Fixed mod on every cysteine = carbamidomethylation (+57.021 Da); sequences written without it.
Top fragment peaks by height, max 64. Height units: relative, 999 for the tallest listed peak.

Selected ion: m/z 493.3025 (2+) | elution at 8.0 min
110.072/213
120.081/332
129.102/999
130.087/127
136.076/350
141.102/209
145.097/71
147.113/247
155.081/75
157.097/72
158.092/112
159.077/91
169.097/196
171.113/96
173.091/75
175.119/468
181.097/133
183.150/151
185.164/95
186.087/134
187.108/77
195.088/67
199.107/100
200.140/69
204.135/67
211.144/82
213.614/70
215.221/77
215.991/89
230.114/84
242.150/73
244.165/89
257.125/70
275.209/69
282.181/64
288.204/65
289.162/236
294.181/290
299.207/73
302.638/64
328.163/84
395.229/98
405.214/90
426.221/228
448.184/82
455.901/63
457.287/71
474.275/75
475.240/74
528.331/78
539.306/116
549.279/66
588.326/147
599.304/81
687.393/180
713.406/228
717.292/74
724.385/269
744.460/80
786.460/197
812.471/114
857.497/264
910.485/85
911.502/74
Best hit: KAVVLWNR
Probability correct: 0.99
Close rivals: n/a
Mods: none
Mass error: +3.6 ppm
Share of listed intensity explained: 21%
Organism: Brachypodium distachyon
Explained peaks: y1 175.119, y7 857.497, y2 289.162, y6 786.460, y5 687.393, y4 588.326, y1-NH3 158.092, y3 475.240, b3 299.207, b2 200.140, b3-NH3 282.181
Likely interfering peptide: LPATGESVGQLHGGR (3+, m/z 493.59): b2 211.144, y4 426.221, y5 539.306, y7 724.385, y9 910.485

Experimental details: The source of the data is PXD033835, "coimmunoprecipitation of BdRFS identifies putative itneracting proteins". In terms of species, the sample is from Brachypodium distachyon. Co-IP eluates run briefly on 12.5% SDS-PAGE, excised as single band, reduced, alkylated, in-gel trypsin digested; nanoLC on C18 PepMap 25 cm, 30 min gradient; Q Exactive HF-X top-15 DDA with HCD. Sample conditions: material: leaf; health: healthy; extract: co-immunoprecipitation eluate, in-gel trypsin digest. Cleaved with trypsin. Fragmentation was done with HCD.